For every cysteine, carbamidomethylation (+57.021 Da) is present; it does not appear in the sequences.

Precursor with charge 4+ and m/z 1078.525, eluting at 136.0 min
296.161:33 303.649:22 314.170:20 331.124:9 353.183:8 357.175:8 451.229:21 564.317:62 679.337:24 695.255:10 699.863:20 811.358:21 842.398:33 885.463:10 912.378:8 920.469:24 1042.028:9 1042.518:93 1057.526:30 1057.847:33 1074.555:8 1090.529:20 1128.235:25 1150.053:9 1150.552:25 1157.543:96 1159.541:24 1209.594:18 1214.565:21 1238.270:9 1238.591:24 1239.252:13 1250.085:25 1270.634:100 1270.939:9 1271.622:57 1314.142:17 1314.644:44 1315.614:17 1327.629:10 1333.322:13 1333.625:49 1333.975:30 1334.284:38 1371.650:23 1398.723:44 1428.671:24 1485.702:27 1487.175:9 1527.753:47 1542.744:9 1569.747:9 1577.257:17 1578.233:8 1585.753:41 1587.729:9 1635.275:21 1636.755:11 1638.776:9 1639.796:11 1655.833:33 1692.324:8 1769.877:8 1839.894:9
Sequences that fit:
* EAIGNNSNELVSLDLDKAESENEAIQEKIDSLYDIFER - 99%
Chemical formula: C184H292N48O71
Monoisotopic mass: 4310.0714 Da
Backbone bonds with an ion: 22 of 37
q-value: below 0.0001
Protein: Septation ring formation regulator EzrA (ezrA, Q8DTQ3)
Position in protein: 266-303
Protein's organism: Streptococcus mutans
Precursor neutral mass: 4310.071 Da
What each peak is:
  296.16 b3-H2O
  314.17 b3
  331.12 internal SNE
  353.18 b4-H2O
  357.18 internal NEL
  451.23 y3
  564.32 y4
  679.34 y5
  699.86 y11 2+
  842.40 y6
  912.38 b9-NH3
  920.47 y15 2+
  1042.03 y17 2+
  1042.52 y8
  1057.53 y27 3+
  1090.53 b30 3+
  1128.24 y29 3+
  1150.05 y19 2+
  1157.54 y9
  1214.57 y20 2+
  1238.27 y32 3+
  1250.09 y21 2+
  1270.63 y10
  1314.14 y22 2+
  1314.64 y22 2+ isotope
  1333.32 y35 3+
  1371.65 y23 2+
  1398.72 y11
  1485.70 y25 2+
  1527.75 y12
  1569.75 b15
  1577.26 y27-NH3 2+
  1585.75 y27 2+
  1635.28 b30 2+
  1638.78 y13-NH3
  1655.83 y13

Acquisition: The sample was taken from Streptococcus mutans serotype C. Conditions of this sample: material: cytoplasmic membrane; medium: Terleckyj defined medium; genotype: srtA deletion. Protein cleavage by trypsin. Note that the instrument was Q Exactive HF.